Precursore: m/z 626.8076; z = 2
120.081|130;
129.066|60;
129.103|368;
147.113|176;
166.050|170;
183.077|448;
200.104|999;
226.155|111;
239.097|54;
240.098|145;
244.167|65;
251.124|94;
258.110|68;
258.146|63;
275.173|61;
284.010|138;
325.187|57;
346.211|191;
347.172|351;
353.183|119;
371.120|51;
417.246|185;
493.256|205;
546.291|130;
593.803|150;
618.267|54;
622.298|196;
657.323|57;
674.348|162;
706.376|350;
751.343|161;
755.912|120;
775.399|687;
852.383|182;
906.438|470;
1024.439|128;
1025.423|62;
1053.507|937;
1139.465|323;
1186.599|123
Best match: AQFMTQEAAQK (very strong, 99%)
Modified residues: none
Formula: C53H85N15O18S
Monoisotopic mass: 1251.5918 Da
Share of listed intensity explained: 65%
Backbone bonds with an ion: 9 of 10
Precursor neutral mass: 1251.601 Da
Annotation: immonium F = 120.08, y1-H2O = 129.10, y1 = 147.11, b2-NH3 = 183.08, b2 = 200.10, QE-H2O internal = 240.10, QE internal = 258.11, y2-NH3 = 258.15, y2 = 275.17, y3 = 346.21, b3 = 347.17, y4 = 417.25, y5 = 546.29, y6-NH3 = 657.32, y6 = 674.35, y7 = 775.40, y8 = 906.44, y9 = 1053.51

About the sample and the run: The sample was sourced from Homo sapiens. Fragmentation by HCD.